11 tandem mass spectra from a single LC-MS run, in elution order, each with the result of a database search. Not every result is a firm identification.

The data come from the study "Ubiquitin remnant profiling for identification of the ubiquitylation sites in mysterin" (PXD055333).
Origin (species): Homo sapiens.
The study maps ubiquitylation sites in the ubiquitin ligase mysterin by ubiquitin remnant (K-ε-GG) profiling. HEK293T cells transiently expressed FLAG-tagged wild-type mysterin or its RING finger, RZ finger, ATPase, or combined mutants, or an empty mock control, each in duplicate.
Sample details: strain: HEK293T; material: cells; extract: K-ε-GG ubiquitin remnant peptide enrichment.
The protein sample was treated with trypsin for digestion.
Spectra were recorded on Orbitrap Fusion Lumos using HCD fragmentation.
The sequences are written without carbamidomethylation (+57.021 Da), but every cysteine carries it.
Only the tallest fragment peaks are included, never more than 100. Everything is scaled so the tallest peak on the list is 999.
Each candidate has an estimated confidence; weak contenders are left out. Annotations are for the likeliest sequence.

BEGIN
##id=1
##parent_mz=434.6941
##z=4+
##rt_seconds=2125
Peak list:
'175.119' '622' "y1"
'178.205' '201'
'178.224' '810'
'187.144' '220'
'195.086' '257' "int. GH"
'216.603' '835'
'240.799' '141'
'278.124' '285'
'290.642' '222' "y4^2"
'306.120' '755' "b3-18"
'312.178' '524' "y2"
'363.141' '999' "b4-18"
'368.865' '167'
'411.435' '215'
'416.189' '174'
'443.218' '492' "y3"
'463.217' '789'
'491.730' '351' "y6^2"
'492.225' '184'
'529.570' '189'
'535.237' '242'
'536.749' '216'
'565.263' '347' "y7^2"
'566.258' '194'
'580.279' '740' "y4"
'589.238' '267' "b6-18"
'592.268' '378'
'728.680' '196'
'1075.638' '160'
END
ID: EGHGPEFCK(gg)HMHR, 99%

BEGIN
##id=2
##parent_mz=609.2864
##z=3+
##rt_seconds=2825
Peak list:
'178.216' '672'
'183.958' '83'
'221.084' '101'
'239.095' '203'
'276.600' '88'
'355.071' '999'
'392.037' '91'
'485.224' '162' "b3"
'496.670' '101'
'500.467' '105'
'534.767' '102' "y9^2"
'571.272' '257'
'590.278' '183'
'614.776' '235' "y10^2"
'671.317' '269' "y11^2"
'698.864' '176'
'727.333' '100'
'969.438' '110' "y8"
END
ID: (pyro)-QMK(gg)LCVQNSHQEAR, 90%

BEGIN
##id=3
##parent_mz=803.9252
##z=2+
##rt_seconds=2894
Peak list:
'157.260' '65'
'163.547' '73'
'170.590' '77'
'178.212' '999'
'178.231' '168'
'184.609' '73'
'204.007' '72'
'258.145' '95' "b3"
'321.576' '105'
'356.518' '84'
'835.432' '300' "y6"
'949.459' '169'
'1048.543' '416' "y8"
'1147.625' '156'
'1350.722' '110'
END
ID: SAVTTVVNPK(gg)YEGK, 80% / SAVTTVVNPKYEGK(gg), 10%
Localization is not certain.

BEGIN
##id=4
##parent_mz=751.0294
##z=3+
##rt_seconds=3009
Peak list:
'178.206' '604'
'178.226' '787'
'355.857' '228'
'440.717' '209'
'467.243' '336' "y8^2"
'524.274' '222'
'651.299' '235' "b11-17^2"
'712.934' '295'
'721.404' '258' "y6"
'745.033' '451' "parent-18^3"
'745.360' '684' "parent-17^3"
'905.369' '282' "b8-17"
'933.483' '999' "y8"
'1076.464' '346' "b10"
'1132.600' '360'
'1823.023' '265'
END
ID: QDGESYKNPGK(gg)PDGVNYIR, 60%

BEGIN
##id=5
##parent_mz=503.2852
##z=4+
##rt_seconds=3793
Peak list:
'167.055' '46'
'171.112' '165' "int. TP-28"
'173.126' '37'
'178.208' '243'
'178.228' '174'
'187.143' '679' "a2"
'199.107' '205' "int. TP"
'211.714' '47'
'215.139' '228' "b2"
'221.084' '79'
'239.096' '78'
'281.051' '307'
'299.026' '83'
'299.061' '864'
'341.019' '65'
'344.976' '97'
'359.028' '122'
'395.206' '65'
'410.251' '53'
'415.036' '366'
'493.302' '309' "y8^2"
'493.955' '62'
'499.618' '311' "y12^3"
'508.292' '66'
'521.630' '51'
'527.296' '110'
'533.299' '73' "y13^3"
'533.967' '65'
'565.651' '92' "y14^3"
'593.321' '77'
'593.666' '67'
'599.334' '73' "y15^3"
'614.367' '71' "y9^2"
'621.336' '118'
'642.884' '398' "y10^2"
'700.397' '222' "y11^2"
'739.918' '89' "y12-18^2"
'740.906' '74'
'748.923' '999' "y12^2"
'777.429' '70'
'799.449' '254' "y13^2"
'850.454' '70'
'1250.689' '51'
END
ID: TLTPTPDGK(gg)TMLRPVLR, 99%

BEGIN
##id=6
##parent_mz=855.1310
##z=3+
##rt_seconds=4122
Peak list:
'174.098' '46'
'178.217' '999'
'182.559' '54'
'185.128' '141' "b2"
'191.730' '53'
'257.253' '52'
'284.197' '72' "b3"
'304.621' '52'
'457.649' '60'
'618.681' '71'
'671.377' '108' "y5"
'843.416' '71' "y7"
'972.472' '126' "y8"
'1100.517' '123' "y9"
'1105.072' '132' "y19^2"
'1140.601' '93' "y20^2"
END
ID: IAVAAASKPAVEIK(gg)QEGDTFYIK, 65% / IAVAAASK(gg)PAVEIKQEGDTFYIK, 25%
Localization is not certain.

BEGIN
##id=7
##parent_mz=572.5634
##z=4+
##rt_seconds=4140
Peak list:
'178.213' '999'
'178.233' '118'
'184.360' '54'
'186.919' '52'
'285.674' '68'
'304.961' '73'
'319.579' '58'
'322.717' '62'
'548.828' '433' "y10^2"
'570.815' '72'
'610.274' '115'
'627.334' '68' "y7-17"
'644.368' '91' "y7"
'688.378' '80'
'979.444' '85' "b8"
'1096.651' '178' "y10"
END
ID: EKENLSYDLVPLK(gg)NGGVGIK, 55% / EKENLSYDLVPLKNGGVGIK(gg), 5%
Localization is not certain.

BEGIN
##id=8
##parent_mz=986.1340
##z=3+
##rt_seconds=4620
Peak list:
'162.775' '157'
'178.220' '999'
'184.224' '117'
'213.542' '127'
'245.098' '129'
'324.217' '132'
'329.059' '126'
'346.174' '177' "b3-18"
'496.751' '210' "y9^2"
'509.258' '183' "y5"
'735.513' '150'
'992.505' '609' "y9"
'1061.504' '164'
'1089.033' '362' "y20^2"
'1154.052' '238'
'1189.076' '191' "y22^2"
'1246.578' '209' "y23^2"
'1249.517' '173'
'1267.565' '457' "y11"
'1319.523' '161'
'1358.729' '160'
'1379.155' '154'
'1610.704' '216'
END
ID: ISYTDAEGNLGLLENVCDPSGK(gg)TSSSK, 60%

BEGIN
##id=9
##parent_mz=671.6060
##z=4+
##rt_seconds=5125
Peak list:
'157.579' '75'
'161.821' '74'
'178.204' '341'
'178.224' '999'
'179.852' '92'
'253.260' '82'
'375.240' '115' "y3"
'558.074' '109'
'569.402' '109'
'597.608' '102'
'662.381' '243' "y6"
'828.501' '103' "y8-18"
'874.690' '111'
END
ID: QQQQK(gg)IIQEQDAGLDALSSIISR, 60%

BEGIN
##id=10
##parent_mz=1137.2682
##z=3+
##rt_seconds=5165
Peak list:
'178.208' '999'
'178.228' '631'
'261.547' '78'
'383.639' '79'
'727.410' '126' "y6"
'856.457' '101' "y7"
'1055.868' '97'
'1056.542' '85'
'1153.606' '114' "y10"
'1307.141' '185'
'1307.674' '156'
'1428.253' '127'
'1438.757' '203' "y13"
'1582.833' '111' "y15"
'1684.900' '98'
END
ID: ILESLK(gg)NMTVEQLLTGSPTSPTVEPEKPTR, 60%

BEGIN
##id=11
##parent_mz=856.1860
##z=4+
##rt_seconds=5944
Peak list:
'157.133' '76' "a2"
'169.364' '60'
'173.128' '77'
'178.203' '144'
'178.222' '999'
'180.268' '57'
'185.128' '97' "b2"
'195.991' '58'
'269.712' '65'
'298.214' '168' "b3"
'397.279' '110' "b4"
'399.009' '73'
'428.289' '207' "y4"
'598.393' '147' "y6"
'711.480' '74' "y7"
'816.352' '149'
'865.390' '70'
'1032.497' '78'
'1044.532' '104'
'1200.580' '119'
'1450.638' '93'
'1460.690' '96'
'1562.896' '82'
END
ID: AILVVFANK(gg)QDMEQAMTSSEMANSLGLPALK, 60%